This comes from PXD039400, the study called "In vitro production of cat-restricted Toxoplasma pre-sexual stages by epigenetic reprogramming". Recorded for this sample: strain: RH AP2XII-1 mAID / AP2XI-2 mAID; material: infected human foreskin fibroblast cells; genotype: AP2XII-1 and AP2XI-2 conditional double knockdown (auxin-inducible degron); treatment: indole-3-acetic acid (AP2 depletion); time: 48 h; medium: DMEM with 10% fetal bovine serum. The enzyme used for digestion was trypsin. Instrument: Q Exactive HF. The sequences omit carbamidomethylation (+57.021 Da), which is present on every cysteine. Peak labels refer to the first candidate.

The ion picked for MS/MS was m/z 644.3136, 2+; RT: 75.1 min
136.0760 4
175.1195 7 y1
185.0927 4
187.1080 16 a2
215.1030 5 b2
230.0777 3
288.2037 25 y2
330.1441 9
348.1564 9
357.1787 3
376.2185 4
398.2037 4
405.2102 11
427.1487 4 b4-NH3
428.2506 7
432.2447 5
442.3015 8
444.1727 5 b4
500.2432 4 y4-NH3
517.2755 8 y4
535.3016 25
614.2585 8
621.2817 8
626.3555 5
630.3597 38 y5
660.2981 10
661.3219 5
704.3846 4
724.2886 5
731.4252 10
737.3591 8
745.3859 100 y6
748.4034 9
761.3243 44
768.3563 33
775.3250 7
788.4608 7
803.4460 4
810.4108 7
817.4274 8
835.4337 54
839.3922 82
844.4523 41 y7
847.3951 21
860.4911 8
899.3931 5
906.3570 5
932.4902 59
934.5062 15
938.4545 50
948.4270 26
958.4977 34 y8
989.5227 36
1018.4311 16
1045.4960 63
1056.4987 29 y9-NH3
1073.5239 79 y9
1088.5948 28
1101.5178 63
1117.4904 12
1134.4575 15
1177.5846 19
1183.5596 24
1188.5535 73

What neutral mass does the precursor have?
1286.613 Da. Working: subtract the proton mass 1.00728 from the m/z, then multiply by 2.

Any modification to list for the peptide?
No modification to report.

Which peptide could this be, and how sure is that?
DVDNVDLNDIR 0.98